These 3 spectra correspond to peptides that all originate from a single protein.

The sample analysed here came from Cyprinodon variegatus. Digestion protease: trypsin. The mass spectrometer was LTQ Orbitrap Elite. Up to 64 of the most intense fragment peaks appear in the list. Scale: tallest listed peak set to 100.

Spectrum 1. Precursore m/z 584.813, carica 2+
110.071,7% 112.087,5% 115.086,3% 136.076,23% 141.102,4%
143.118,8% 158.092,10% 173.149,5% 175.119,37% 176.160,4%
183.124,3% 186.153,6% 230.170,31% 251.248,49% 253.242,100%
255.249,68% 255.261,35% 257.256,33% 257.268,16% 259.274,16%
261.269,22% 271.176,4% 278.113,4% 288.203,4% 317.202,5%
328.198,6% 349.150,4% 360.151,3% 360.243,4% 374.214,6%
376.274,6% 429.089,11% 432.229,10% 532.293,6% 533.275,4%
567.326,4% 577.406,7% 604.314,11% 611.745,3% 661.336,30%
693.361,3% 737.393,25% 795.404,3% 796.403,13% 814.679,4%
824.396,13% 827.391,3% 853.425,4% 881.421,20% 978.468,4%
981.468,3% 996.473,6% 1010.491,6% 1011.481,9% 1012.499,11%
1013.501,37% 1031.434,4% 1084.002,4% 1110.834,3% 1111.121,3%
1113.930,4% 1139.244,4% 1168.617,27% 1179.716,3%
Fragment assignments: y1+ 175.119 | y2+ 288.203 | y7+ 737.393 | b1+ 317.202 | b2+ 432.229 | b3+ 533.275 | b4+ 604.314 | b5+ 661.336 | b6+ 824.396 | b7+ 881.421 | y1-NH3+ 158.092 | y2-NH3+ 271.176 | y3-NH3+ 328.198 | a6+ 796.403 | a7+ 853.425 | parent+ 1168.617 | internal-GYG 278.113 | internal-AGYG 349.150 | immonium R-NH3 112.087 | immonium Y 136.076 | whole tag 230.170
Ranked matches:
1. (tmt)-SDTAGYGIR, near certain

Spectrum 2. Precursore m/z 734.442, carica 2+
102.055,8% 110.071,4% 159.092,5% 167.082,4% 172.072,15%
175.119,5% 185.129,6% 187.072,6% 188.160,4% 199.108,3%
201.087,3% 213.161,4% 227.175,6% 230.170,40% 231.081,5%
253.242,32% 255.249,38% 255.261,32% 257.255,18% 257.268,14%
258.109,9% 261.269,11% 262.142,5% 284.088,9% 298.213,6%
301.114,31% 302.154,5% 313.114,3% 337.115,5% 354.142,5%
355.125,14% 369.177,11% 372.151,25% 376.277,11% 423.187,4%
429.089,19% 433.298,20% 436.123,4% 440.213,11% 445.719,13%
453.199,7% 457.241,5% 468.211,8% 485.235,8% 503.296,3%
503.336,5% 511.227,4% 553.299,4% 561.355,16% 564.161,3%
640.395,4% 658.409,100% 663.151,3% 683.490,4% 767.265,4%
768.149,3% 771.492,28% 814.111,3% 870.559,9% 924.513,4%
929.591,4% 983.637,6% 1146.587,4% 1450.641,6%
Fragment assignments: y1+ 376.277 | y2+ 433.298 | y3+ 561.355 | y4+ 658.409 | y5+ 771.492 | y6+ 870.559 | y7+ 983.637 | b2+ 172.072 | b3+ 301.114 | b4+ 372.151 | b5+ 485.235 | y10-NH3++ 640.395 | b3-NH3+ 284.088 | b4-H2O+ 354.142 | b4-NH3+ 355.125 | b5-NH3+ 468.211 | a5+ 457.241 | internal-AL 185.129 | internal-GE 187.072 | internal-EA 201.087 | internal-LV 213.161 | internal-LL 227.175 | internal-GEA 258.109 | internal-ALL 298.213 | immonium E 102.055 | whole tag 230.170
Ranked matches:
1. NGEALLVLPQGK(tmt), near certain

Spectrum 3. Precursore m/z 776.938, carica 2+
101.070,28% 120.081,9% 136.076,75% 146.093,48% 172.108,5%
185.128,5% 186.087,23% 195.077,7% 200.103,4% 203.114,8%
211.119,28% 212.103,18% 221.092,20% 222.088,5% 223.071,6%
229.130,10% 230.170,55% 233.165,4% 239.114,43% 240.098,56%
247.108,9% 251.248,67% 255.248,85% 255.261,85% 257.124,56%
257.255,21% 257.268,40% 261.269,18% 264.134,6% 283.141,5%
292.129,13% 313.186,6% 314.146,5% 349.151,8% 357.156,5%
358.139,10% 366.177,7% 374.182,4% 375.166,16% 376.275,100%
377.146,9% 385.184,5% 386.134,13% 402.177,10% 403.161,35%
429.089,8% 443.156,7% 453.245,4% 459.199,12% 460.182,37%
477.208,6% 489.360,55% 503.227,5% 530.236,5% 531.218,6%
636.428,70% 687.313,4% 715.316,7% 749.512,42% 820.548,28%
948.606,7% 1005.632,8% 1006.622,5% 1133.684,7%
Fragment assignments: y1+ 376.275 | y2+ 489.360 | y3+ 636.428 | y4+ 749.512 | y5+ 820.548 | y6+ 948.606 | y7+ 1005.632 | y9+ 1133.684 | b2+ 257.124 | b4+ 477.208 | b2-H2O+ 239.114 | b2-NH3+ 240.098 | b3-H2O+ 402.177 | b3-NH3+ 403.161 | b4-H2O+ 459.199 | b4-NH3+ 460.182 | b5-H2O+ 530.236 | b5-NH3+ 531.218 | b7-H2O+ 715.316 | a1+ 101.070 | a2+ 229.130 | internal-QA-CO 172.108 | internal-AL 185.128 | internal-GQ 186.087 | internal-QA 200.103 | internal-YG 221.092 | internal-QY-CO 264.134 | internal-QY 292.129 | internal-QAL 313.186 | internal-GAGQ 314.146 | internal-QYG 349.151 | immonium F 120.081 | immonium Y 136.076 | whole tag 230.170
Ranked matches:
1. QQYGAGQALFIK(tmt), near certain

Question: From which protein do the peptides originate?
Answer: 15-hydroxyprostaglandin dehydrogenase [NAD(+)] (A0A3Q2EKM4).

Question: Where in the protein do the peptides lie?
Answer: QQYGAGQALFIK (51-62), SDTAGYGIR (169-177), NGEALLVLPQGK (237-248).

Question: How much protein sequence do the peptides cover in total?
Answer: Covered: 33 of 258 residues = 13%.